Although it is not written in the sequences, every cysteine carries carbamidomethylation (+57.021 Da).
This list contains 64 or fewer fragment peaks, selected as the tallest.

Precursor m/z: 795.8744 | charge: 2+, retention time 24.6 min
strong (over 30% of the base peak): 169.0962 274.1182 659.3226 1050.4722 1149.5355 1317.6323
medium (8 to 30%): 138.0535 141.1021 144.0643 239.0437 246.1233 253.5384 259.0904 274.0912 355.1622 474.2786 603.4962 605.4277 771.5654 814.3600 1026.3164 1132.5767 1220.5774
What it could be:
1. SWPAVGNCSSALRW: very likely
Mods: only the fixed ones | Elemental formula: C70H103N21O20S | Error: -4.2 ppm | Share of listed intensity explained: 67% | Cleavages seen: 5 of 13 | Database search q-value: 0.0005 | Observed mass: 1589.734 Da | Cleavage: one end was not made by the enzyme
Fragment ions: int(PA-CO) (141.1021); int(PA) (169.0962); a2+ (246.1233); b2+ (274.1182); y3+ (474.2786); y12++ (659.3226); y9+ (1050.4722); y10+ (1149.5355); y11+ (1220.5774); y12+ (1317.6323)

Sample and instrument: The protein sample was treated with chymotrypsin for digestion. Instrument: Q Exactive, HCD.